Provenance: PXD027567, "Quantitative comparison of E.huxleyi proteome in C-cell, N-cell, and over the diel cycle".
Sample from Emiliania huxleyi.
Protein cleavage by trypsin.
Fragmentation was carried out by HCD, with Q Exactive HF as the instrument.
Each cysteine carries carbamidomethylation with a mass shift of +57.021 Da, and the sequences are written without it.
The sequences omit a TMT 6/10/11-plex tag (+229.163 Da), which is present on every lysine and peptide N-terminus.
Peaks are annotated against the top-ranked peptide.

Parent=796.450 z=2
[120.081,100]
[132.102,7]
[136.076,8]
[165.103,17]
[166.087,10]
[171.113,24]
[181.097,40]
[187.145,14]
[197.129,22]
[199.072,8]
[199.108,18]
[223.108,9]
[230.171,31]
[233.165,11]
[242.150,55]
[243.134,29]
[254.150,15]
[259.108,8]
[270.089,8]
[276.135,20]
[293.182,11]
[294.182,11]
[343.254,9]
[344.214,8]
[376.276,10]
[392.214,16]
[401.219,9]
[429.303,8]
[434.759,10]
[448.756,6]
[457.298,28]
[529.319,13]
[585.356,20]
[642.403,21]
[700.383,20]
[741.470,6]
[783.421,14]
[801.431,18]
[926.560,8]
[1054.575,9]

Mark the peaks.
120.081  F immonium
132.102  y1
230.171  whole tag
242.150  y2-H2O
243.134  y2-NH3
344.214  b2
429.303  a3
457.298  b3
585.356  b4
700.383  b5
783.421  b6-H2O
801.431  b6
1054.575  b9-H2O

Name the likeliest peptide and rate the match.
GGIQDTLGTLFQL
Match confidence: high

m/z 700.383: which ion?
m/z 700.383 is due to b5, that is, the first 5 residues (GGIQD), charge 1+.

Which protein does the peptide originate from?
Uncharacterized protein (EMIHUDRAFT_239520, R1EKR1), residues 188 to 200 (other genes whose proteins hold it: 1).

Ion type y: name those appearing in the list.
y1.